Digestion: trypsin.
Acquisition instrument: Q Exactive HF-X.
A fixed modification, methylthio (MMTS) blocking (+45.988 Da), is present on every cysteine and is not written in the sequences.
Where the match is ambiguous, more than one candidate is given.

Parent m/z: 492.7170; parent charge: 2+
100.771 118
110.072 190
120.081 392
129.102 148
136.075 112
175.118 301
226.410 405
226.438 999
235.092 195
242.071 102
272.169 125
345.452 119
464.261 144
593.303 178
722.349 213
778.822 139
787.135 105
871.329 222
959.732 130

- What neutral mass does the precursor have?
  In daltons, 983.419, from (m/z − 1.00728) × 2.

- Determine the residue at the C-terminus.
  Arginine [R].

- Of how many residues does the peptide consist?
  8 residues.

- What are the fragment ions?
  120.08 [imm. F]; 175.12 [y1]; 235.09 [a2]; 464.26 [y4]; 593.30 [y5]; 722.35 [y6]; 871.33 [y7]

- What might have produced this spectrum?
  * ICEEAFAR (secure, 99%)

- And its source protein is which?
  2-oxoglutarate dehydrogenase complex component E1 (OGDH, Q02218), residues 565 to 572.

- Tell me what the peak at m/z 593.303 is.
  The peak at m/z 593.303 comes from y5, that is, the last 5 residues (EAFAR), charge 1+.

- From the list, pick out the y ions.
  y1, y4, y5, y6 and y7.

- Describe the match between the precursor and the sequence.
  Calc. m/z 492.7175, error -1.0 ppm.